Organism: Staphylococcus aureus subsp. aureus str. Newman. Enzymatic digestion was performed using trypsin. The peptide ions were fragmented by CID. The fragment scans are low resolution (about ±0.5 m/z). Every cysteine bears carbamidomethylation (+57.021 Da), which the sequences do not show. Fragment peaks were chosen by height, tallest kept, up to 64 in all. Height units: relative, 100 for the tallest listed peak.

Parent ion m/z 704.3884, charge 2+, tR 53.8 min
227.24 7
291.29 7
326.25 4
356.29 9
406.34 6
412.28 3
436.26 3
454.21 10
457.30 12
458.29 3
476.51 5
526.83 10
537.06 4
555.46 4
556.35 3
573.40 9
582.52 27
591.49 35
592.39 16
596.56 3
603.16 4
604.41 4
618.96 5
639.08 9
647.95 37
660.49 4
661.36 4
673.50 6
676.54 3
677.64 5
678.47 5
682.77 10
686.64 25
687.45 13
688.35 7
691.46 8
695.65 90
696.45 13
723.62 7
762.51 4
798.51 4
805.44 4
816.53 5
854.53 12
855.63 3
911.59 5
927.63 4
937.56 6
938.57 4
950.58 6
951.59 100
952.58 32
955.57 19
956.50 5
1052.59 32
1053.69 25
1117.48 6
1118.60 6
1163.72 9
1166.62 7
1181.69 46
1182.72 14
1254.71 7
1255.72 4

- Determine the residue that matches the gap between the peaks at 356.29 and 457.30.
  The difference is 101.01, which corresponds to threonine (T), residue mass 101.05.

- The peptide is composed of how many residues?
  It contains 12 residues.

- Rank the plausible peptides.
  ILETPYVGEDK(+8)K(+8) - 0.99

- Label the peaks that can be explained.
  m/z 227.24: b2
m/z 291.29: y2
m/z 356.29: b3
m/z 406.34: y3
m/z 457.30: b4
m/z 458.29: b4 iso1
m/z 476.51: y8++
m/z 526.83: y9++
m/z 582.52: y10-H2O++
m/z 591.49: y10++
m/z 592.39: y5
m/z 639.08: y11-H2O++
m/z 647.95: y11++
m/z 673.50: y6-H2O
m/z 691.46: y6
m/z 695.65: p-H2O++
m/z 798.51: b7-H2O
m/z 816.53: b7
m/z 854.53: y7
m/z 951.59: y8
m/z 952.58: y8 iso1
m/z 1052.59: y9
m/z 1053.69: y9 iso1
m/z 1117.48: b10
m/z 1163.72: y10-H2O
m/z 1181.69: y10
m/z 1182.72: y10 iso1